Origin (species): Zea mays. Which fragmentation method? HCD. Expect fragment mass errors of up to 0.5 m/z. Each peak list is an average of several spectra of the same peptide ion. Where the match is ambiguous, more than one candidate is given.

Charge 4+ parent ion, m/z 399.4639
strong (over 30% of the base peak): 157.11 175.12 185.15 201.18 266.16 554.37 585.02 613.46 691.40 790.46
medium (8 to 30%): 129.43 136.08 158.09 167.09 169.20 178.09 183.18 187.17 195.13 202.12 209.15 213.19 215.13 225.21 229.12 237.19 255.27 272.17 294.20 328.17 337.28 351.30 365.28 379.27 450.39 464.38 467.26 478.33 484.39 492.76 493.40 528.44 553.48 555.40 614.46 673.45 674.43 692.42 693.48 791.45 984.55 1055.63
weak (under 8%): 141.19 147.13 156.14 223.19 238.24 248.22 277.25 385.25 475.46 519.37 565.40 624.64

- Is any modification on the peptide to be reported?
  No, nothing to report.

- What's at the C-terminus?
  R, arginine.

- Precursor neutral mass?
  Neutral mass = 4 × (m/z − 1.00728) = 1593.826 Da.

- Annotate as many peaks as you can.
  immonium Y 136.08
y1-H2O+ 157.11
y1+ 175.12
a2+ 187.17
b2+ 215.13
b3+ 328.17
y7++ 464.38
y3+ 467.26
y8++ 492.76
y9-H2O++ 519.37
y9++ 528.44
y4+ 554.37
y4+ iso1 555.40
y10++ 585.02
y5-H2O+ 673.45
y5-NH3+ 674.43
y5+ 691.40
y5+ iso1 692.42
y6+ 790.46
y6+ iso1 791.45
y8+ 984.55
y9+ 1055.63

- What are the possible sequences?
  VDLVLAGHVHSYER [confident, 99%]

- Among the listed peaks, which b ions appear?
  b2 and b3.